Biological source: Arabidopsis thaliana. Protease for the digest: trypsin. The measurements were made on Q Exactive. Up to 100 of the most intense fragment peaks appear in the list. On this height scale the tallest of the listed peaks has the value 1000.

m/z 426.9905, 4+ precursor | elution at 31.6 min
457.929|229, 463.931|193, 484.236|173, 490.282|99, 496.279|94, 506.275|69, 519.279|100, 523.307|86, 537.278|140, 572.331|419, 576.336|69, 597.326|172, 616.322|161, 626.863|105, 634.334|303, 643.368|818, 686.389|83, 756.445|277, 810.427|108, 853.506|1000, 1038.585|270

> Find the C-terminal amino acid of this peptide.
Arginine, R.

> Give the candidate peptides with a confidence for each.
AFPHTLGQPLAHFLR
Confidence in the match: 0.99
Next best: none

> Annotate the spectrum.
463.931 -> y12 3+, 496.279 -> y13 3+, 506.275 -> PHTLG internal, 572.331 -> y4, 576.336 -> y10 2+, 626.863 -> y11 2+, 634.334 -> PHTLGQ internal, 643.368 -> y5, 686.389 -> y12-H2O 2+, 853.506 -> y7, 1038.585 -> y9

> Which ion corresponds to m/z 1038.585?
Ion: y9. m/z: 1038.585. Corresponds to the last 9 residues (GQPLAHFLR), charge 1+.